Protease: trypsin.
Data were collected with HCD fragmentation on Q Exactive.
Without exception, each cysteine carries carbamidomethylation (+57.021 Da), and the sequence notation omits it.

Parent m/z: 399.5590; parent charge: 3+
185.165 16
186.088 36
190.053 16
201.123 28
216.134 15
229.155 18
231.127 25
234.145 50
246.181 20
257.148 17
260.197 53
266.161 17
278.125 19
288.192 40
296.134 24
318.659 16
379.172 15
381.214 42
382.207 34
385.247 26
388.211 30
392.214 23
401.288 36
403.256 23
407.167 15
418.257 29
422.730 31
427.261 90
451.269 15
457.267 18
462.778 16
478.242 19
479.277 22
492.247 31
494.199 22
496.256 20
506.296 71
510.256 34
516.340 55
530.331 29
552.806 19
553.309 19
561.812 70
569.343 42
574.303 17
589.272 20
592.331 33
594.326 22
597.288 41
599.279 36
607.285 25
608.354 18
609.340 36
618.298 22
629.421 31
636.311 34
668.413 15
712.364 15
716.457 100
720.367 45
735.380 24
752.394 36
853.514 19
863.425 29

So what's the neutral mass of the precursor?
With 1.00728 as the proton mass, (m/z − 1.00728) × 3 = 1195.655 Da.

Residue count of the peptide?
The peptide has 11 residues.

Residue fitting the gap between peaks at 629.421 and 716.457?
Gap of 87.036 observed, consistent with residue mass 87.032 for serine (S).

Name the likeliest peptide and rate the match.
GQSAHSLLE[Methyl]IK 0.90

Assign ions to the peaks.
y2 +IK = 260.197, y3 +E[Methyl] = 403.256, y4 +L = 516.340, y5 +L = 629.421, y6 +S = 716.457, y7 +H = 853.514, y7++ = 427.261, y8++ +A = 462.778, y9++ +S = 506.296, b2 +GQ = 186.088, y3-H2O = 385.247, y7-H2O++ = 418.257, y10-NH3++ = 561.812, internal-SAH-H2O = 278.125, internal-SAH = 296.134, internal-HSLL = 451.269, internal-SLLE[Methyl] = 457.267

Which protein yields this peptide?
Fibroblast growth factor 19 (FGF19, O95750), residues 73 to 83.